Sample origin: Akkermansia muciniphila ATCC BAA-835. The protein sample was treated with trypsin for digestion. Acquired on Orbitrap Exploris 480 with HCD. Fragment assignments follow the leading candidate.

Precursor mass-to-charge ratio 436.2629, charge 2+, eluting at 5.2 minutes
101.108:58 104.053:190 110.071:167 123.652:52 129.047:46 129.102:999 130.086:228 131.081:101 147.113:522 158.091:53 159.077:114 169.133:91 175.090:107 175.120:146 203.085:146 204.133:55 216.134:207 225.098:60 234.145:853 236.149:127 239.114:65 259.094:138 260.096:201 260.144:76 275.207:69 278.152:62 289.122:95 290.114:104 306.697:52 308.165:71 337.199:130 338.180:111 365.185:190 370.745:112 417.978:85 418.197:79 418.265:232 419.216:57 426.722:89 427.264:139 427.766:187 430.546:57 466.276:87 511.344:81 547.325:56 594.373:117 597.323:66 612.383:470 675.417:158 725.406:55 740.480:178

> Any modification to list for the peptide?
No, none.

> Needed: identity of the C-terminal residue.
Residue: lysine (K).

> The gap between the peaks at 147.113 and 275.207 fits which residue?
It works out to 128.094, which fits lysine (K) (residue mass 128.095).

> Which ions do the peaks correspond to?
y1: 147.113
y2: 275.207
y4: 511.344
y5: 612.383
y5^2: 306.697
y6: 740.480
y6^2: 370.745
b2: 260.144
b5: 597.323
b6: 725.406
y1-H2O: 129.102
y1-NH3: 130.086
y5-H2O: 594.373
prec-H2O^2: 427.264
KTHV internal: 466.276
immonium K: 101.108
immonium M: 104.053
immonium H: 110.071

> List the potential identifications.
MKTHVKK
How sure: 0.95
Close rivals: none

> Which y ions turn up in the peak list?
y1, y2, y4, y5 and y6.